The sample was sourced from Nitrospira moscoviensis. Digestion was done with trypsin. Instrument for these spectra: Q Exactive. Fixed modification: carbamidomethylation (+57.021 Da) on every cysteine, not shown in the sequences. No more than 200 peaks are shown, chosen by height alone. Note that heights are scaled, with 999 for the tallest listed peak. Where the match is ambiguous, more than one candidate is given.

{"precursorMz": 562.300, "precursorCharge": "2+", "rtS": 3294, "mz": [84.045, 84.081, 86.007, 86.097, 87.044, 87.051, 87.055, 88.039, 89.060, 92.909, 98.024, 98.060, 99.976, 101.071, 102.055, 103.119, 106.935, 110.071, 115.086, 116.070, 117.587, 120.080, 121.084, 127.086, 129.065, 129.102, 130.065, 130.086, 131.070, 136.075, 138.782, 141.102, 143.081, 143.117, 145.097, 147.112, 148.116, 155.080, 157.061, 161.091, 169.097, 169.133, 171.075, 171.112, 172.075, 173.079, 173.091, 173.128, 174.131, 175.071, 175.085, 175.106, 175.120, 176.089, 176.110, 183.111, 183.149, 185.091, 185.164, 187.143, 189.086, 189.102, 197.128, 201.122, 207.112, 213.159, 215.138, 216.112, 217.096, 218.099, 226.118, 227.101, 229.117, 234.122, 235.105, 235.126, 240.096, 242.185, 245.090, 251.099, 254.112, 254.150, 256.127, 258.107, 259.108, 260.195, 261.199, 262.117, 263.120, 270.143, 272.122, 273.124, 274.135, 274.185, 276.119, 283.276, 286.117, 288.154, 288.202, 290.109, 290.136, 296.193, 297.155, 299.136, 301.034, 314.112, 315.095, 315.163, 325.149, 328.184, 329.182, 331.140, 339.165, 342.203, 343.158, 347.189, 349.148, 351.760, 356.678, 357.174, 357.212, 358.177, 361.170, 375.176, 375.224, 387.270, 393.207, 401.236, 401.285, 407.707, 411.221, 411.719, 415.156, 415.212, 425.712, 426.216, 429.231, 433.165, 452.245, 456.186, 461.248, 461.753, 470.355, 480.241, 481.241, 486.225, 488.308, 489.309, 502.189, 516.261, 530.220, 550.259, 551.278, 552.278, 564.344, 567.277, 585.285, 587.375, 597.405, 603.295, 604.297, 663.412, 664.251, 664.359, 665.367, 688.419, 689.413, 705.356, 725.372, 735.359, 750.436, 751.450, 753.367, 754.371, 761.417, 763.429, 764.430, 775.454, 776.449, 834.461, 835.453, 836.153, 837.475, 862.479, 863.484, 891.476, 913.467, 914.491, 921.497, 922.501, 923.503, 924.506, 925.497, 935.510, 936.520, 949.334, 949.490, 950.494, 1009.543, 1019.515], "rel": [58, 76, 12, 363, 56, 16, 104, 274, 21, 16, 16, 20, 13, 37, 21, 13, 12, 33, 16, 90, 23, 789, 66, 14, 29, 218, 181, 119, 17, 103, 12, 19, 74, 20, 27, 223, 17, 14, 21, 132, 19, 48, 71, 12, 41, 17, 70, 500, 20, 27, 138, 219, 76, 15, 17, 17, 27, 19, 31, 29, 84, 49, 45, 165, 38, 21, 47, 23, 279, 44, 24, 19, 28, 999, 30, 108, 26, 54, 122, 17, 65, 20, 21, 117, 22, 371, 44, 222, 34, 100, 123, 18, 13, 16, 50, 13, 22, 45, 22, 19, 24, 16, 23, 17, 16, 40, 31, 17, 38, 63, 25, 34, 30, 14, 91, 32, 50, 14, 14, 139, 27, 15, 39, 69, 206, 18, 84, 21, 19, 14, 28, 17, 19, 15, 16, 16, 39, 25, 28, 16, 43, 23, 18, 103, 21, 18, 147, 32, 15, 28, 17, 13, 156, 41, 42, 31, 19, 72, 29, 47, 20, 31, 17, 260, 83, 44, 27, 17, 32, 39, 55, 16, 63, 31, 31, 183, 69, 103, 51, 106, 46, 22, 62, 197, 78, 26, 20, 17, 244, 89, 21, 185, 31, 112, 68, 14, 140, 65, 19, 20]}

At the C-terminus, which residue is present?
The residue is lysine (K).

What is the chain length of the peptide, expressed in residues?
Number of residues: 10.

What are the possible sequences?
NFSSTVIDLK
P(correct): 99%

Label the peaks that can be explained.
immonium K-NH3 at 84.081, immonium L/I at 86.097, a1 at 87.055, immonium D at 88.039, immonium F at 120.080, immonium F iso1 at 121.084, y1-H2O at 129.102, y1-NH3 at 130.086, y1 at 147.112, y1 iso1 at 148.116, a2 at 234.122, a2 iso1 at 235.126, y2-H2O at 242.185, b2-NH3 at 245.090, int(SST-H2O) at 258.107, int(SST-H2O) iso1 at 259.108, y2 at 260.195, y2 iso1 at 261.199, b2 at 262.117, b2 iso1 at 263.120, int(STV-H2O) at 270.143, int(SST) at 276.119, int(STV) at 288.154, int(VID) at 328.184, b3-H2O at 331.140, int(IDL) at 342.203, b3 at 349.148, y3-H2O at 357.212, y3 at 375.224, int(STVI) at 401.236, int(TVID) at 429.231, y4 at 488.308, y4 iso1 at 489.309, y5 at 587.375, y6 at 688.419, y7 at 775.454, y8 at 862.479, y8 iso1 at 863.484, y9 at 1009.543

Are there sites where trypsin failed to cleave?
No, none.